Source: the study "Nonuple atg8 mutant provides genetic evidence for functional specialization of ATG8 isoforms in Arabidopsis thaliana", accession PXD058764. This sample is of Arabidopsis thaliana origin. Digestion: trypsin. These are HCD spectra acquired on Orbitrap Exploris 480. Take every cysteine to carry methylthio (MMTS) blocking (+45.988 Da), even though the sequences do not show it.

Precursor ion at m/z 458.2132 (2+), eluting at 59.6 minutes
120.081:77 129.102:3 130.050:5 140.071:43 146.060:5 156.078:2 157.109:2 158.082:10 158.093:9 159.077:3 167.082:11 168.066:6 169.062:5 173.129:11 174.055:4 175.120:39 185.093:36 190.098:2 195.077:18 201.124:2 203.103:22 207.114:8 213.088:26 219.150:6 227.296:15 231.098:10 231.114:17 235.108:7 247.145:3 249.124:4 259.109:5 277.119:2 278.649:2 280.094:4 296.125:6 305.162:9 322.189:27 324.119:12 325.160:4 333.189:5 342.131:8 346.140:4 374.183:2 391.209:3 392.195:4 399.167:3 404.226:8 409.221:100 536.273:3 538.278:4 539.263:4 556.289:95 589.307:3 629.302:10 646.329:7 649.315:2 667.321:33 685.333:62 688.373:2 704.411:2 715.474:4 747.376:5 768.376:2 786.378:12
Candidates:
  ETEFSFR (confidence 0.99)
Elemental formula: C41H58N10O14
Calculated monoisotopic mass: 914.4134 Da
Cleavages seen: 6 of 6
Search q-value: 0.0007
Observed mass: 914.412 Da
Order not fixed by the main ion series: none
Peak identities:
m/z 120.08: imm. F
m/z 157.11: y1-H2O
m/z 158.09: y1-NH3
m/z 175.12: y1
m/z 203.10: a2
m/z 207.11: internal FS-CO
m/z 213.09: b2-H2O
m/z 231.10: b2
m/z 235.11: internal FS
m/z 249.12: internal EF-CO
m/z 259.11: internal EF-H2O
m/z 277.12: internal EF
m/z 278.65: y4++
m/z 305.16: y2-NH3
m/z 322.19: y2
m/z 342.13: b3-H2O
m/z 391.21: y3-H2O
m/z 392.20: y3-NH3
m/z 409.22: y3
m/z 538.28: y4-H2O
m/z 539.26: y4-NH3
m/z 556.29: y4
m/z 667.32: y5-H2O
m/z 685.33: y5
m/z 768.38: y6-H2O
m/z 786.38: y6